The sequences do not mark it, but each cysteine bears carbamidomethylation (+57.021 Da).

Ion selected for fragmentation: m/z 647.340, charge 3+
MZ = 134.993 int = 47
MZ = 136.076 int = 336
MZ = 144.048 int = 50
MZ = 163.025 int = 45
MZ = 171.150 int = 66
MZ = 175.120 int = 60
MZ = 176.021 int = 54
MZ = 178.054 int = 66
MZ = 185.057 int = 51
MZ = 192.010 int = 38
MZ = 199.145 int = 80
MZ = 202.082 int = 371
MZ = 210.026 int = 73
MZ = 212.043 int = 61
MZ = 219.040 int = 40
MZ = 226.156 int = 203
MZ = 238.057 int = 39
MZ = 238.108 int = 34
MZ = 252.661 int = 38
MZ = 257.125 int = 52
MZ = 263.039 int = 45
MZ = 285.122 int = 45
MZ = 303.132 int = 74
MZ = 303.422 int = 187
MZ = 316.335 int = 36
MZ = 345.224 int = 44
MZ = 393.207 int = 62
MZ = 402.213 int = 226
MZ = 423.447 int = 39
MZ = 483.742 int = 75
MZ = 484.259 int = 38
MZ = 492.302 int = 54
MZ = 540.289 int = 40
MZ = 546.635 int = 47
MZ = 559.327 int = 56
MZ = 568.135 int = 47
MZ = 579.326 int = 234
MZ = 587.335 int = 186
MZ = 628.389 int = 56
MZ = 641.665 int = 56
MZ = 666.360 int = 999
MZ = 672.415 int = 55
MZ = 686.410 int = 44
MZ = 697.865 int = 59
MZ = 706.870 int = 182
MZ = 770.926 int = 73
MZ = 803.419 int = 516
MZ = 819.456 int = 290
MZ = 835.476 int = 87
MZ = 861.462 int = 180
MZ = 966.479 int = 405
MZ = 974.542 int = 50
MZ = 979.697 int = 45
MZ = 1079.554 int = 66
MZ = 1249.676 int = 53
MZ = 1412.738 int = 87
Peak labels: 175.12 (y1+), 345.22 (y3+), 492.30 (y4+), 579.33 (y5+), 666.36 (y6+), 803.42 (y7+), 402.21 (y7++), 966.48 (y8+), 483.74 (y8++), 1079.55 (y9+), 540.29 (y9++), 1249.68 (y11+), 1412.74 (y12+), 706.87 (y12++), 770.93 (y13++), 819.46 (y14++), 546.64 (y14+++), 202.08 (b2+), 303.13 (b3+), 861.46 (b8+), 974.54 (b9+), 393.21 (y7-H2O++), 697.87 (y12-H2O++), 185.06 (b2-NH3+), 285.12 (b3-H2O+), 641.67 (prec-NH3+++), 226.16 (int. PK), 559.33 (int. PKYGL), 672.42 (int. PKYGLI), 136.08 (imm. Y)
Call: SNTPKYGLIYHSSFIGR (0.99)
PTMs: none | Elemental formula: C89H134N24O25 | Calculated monoisotopic mass: 1938.9952 Da | Intensity explained: 76% | Cleavages seen: 13 of 16 | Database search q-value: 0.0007 | Protein's organism: Drosophila virilis | Observed mass: 1938.998 Da | Residues whose order the peaks leave open: S1-N2, G7-L8, I15-G16

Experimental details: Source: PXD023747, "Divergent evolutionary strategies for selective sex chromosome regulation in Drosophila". The sample is from Drosophila virilis. Recorded for this sample: treatment: FLAG pull-down of MSL2vir-FLAG; extract: anti-FLAG affinity purification, on-bead tryptic digest. Digestion protease: trypsin. Spectra were acquired by HCD fragmentation; the instrument was Q Exactive HF.